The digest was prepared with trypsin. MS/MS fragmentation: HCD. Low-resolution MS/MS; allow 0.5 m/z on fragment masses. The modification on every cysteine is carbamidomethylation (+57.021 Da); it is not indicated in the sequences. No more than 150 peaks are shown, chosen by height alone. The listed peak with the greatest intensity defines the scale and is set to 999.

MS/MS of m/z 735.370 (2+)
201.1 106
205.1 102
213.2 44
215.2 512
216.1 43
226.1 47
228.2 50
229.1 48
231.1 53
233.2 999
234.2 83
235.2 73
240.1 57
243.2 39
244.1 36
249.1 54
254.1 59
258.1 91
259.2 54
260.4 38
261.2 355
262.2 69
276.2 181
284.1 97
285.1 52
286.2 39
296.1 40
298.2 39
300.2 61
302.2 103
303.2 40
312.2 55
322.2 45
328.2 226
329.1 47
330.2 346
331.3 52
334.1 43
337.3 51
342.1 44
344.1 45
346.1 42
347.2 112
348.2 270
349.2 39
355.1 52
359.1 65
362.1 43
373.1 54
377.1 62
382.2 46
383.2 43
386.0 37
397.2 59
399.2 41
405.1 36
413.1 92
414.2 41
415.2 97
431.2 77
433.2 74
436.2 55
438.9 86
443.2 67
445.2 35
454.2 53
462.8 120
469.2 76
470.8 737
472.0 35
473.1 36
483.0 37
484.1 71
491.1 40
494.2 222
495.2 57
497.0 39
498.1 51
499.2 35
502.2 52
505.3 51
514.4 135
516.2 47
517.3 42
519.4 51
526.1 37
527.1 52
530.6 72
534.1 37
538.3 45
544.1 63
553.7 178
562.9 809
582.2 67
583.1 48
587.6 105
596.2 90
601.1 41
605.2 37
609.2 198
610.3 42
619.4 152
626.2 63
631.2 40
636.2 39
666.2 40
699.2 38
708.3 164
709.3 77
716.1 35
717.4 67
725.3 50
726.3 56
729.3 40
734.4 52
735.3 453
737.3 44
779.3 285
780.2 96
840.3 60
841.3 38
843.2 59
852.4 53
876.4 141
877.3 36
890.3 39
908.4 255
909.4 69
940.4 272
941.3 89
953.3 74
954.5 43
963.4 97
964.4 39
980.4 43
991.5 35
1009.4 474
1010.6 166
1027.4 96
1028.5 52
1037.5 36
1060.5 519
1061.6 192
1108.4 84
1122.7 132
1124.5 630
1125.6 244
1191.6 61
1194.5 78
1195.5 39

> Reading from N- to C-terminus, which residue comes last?
Arginine, symbol R.

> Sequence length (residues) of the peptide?
It has 12 residues.

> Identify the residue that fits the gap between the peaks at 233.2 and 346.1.
They sit 112.9 apart, and that matches leucine or isoleucine (L/I) (residue mass 113.1).

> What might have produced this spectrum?
MTIPSPNM(ox)LFFR
Estimated probability: 99%

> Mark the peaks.
| m/z | ion |
|---|---|
| 322.2 | y2 |
| 469.2 | y3 |
| 582.2 | y4 |
| 729.3 | y5 |
| 940.4 | y7 |
| 470.8 | y7^2+ |
| 1027.4 | y8 |
| 514.4 | y8^2+ |
| 1124.5 | y9 |
| 562.9 | y9^2+ |
| 619.4 | y10^2+ |
| 233.2 | b2 |
| 346.1 | b3 |
| 443.2 | b4 |
| 215.2 | b2-H2O |
| 328.2 | b3-H2O |
| 609.2 | b6-H2O |
| 205.1 | a2 |
| 415.2 | a4 |
| 610.3 | b6-H2O 13C |
| 941.3 | y7 13C |
| 1028.5 | y8 13C |
| 1125.6 | y9 13C |

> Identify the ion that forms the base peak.
m/z 233.2 is due to b2, that is, the first 2 residues (MT), charge 1+.